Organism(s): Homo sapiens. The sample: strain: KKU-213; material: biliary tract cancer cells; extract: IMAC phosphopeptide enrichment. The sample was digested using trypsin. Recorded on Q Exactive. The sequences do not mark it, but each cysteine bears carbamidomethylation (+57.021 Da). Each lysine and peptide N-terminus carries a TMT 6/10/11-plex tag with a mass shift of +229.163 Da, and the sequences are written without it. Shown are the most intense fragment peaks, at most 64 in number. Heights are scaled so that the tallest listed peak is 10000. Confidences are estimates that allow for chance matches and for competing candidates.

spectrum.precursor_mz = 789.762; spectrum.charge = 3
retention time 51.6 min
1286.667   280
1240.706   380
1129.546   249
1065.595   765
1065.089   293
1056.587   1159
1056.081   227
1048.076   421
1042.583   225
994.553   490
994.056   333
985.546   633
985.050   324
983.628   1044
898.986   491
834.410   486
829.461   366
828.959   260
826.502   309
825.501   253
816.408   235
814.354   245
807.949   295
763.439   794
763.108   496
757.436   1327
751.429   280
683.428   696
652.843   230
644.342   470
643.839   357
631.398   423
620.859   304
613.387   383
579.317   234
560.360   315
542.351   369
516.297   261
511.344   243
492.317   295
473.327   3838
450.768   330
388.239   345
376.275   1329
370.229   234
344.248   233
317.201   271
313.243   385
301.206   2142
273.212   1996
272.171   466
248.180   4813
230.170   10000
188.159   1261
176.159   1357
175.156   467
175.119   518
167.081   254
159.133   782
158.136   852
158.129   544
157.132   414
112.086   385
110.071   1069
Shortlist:
  APLKDEQEMRAS(+79.97)PK	firm, 99%
Mods: phosphorylation on S12
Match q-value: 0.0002
Organism: Homo sapiens
Measured neutral mass: 2366.264 Da
Stretches of unproven order: P2-L3, K4-D5, E6-R10, A11-S12
Explained peaks:
1286.667   280 y9-H3PO4
1240.706   380 none
1129.546   249 none
1065.595   765 none
1065.089   293 none
1056.587   1159 none
1056.081   227 none
1048.076   421 none
1042.583   225 none
994.553   490 none
994.056   333 none
985.546   633 y13-H3PO4²⁺ M+1
985.050   324 y13-H3PO4²⁺
983.628   1044 b5
898.986   491 b12-H3PO4²⁺
834.410   486 none
829.461   366 b10²⁺ M+1
828.959   260 b10²⁺
826.502   309 none
825.501   253 none
816.408   235 none
814.354   245 none
807.949   295 none
763.439   794 none
763.108   496 none
757.436   1327 none
751.429   280 none
683.428   696 int(PLKD)
652.843   230 none
644.342   470 y9-H3PO4²⁺ M+1
643.839   357 y9-H3PO4²⁺
631.398   423 none
620.859   304 none
613.387   383 y4-H3PO4
579.317   234 y8-H3PO4²⁺
560.360   315 none
542.351   369 y3-H3PO4
516.297   261 none
511.344   243 b3
492.317   295 b5²⁺
473.327   3838 y2
450.768   330 y6-H3PO4²⁺
388.239   345 none
376.275   1329 y1
370.229   234 none
344.248   233 none
317.201   271 none
313.243   385 none
301.206   2142 b1
273.212   1996 a1
272.171   466 none
248.180   4813 none
230.170   10000 intact tag
188.159   1261 none
176.159   1357 none
175.156   467 none
175.119   518 none
167.081   254 none
159.133   782 none
158.136   852 none
158.129   544 none
157.132   414 none
112.086   385 imm. R-NH3
110.071   1069 none